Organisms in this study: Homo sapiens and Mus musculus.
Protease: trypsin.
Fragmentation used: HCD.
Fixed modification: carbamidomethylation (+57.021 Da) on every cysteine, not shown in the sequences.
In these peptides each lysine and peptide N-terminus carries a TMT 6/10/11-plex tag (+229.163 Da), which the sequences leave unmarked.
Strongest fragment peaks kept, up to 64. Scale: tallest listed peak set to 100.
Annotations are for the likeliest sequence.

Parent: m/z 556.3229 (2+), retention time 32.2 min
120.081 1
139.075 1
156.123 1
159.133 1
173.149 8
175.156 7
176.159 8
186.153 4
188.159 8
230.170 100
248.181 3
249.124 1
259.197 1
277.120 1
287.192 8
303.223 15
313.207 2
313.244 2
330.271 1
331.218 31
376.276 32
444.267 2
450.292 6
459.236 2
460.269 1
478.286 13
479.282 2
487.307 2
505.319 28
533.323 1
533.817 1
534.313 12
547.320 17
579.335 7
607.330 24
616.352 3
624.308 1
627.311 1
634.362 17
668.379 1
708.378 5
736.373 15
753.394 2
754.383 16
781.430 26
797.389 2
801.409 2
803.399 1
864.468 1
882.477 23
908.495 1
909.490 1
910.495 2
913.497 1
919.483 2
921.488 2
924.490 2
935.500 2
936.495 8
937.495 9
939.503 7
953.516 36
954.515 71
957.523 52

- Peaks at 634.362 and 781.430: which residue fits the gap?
  Difference 147.068, in line with phenylalanine (F) (residue mass 147.068).

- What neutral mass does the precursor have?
  Using (m/z − 1.00728) × 2, the mass is 1110.631 Da.

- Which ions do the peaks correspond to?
  120.081 is Imm-F | 230.170 is whole tag | 303.223 is a1 | 313.207 is y2-H2O | 331.218 is b1 | 460.269 is b6-H2O²⁺ | 478.286 is y3 | 505.319 is a3 | 547.320 is precursor-H2O²⁺ | 579.335 is y4 | 616.352 is b4-H2O | 634.362 is b4 | 781.430 is b5

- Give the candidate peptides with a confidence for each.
  1. TTTTFRR | 90%

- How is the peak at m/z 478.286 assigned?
  m/z 478.286 is y3: the last 3 residues (FRR), charge 1+.